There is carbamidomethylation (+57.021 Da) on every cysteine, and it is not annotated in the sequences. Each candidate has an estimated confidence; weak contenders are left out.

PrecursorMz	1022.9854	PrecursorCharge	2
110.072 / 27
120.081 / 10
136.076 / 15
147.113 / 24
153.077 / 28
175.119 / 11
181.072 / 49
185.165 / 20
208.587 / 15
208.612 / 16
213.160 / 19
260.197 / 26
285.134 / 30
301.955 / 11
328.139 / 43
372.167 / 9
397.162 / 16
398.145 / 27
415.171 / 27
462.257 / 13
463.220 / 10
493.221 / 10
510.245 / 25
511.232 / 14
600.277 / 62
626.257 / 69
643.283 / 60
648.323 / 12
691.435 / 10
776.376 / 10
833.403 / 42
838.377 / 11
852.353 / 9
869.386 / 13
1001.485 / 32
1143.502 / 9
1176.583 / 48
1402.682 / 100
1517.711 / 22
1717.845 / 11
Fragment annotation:
147.11 → y1
260.20 → y2
462.26 → y4
648.32 → y6
776.38 → y8
833.40 → y9
1176.58 → y12
1402.68 → y14
1517.71 → y15
1717.85 → y17
181.07 → b1
328.14 → b2
415.17 → b3
643.28 → b5
869.39 → b7
397.16 → b3-H2O
510.25 → b4-H2O
153.08 → a1
463.22 → internal FSLD
110.07 → imm. H
120.08 → imm. F
Candidate sequences:
#1 (carb)-HFSLDPEPFVGGAGESDIK (90%)
Modified residues: carbamylation on the N-terminus | Intensity explained: 61% | Measured neutral mass: 2043.956 Da | Stretches of unproven order: P6-E7, P8-V10, G12-A13, G14-E15, S16-D17

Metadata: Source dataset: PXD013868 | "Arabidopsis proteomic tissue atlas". Organism(s): Arabidopsis thaliana. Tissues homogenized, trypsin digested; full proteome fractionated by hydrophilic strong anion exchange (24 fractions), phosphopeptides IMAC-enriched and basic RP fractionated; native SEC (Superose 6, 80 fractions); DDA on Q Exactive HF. Sample details: strain: Columbia-0; genotype: wild type. Proteins were digested with trypsin. Instrument: Q Exactive HF (fragmentation by HCD).